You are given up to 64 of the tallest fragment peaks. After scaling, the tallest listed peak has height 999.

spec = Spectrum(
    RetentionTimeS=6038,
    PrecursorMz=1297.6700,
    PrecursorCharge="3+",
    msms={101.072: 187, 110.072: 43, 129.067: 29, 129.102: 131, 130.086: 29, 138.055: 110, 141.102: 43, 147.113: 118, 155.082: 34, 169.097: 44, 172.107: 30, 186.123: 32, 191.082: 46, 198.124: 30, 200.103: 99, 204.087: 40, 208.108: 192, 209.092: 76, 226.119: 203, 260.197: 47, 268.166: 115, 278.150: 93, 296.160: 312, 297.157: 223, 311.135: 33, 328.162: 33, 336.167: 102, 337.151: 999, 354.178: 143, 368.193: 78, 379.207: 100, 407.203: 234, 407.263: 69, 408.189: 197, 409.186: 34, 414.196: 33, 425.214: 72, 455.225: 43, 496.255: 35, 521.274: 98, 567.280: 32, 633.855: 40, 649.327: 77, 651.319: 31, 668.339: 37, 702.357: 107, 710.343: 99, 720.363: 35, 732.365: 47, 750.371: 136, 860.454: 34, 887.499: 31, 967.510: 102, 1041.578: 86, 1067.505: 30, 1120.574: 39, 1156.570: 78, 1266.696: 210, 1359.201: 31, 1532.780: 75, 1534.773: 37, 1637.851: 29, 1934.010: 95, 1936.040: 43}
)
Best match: QPQAPPTPQQTPSTQAQGLPAQAQATPQHQQQLFLK as its M+1 isotope
Conf.: 0.75
Close rivals: QPQAPPTPQQTPSTQAQ(deam)GLPAQAQATPQHQQQLFLK, probability 0.10; QPQAPPTPQQTPSTQ(deam)AQGLPAQAQATPQHQQQLFLK, probability 0.10
Protein match: AP2-associated protein kinase 1 (AAK1, Q2M2I8); Protein positions: 435-470; Measured neutral mass: 3889.988 Da (M+1 peak)
Peaks accounted for (best match): y1 (147.113), y2 (260.197), y3 (407.263), y8 (1041.578), y10 (1266.696), y10 2+ (633.855), y14 (1637.851), y17 (1934.010), y17 2+ (967.510), b2 (226.119), b3 (354.178), b4 (425.214), b7 (720.363), y1-H2O (129.102), y1-NH3 (130.086), y7-NH3 (887.499), b2-H2O (208.108), b2-NH3 (209.092), b3-H2O (336.167), b3-NH3 (337.151), b4-H2O (407.203), b4-NH3 (408.189), b7-H2O (702.357), b11-H2O (1156.570), a1 (101.072), a2 (198.124), int AP-CO (141.102), int AP (169.097), int QA-CO (172.107), int QA (200.103), int GLP (268.166), int PPT-H2O (278.150), int PPT (296.160), int PQA (297.157), int QAQ (328.162), int PAQA (368.193), int QTPS (414.196), int TPQQ (455.225), int PPTPQ (521.274), int PPTPQQ (649.327), imm(H) (110.072)

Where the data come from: This one is from Homo sapiens. The sample: material: peripheral blood mononuclear cells; treatment: inflammatory stimulation; extract: nuclear proteins; method: Q Exactive LC-MS/MS. Proteolysis: trypsin. How were the ions fragmented? By HCD.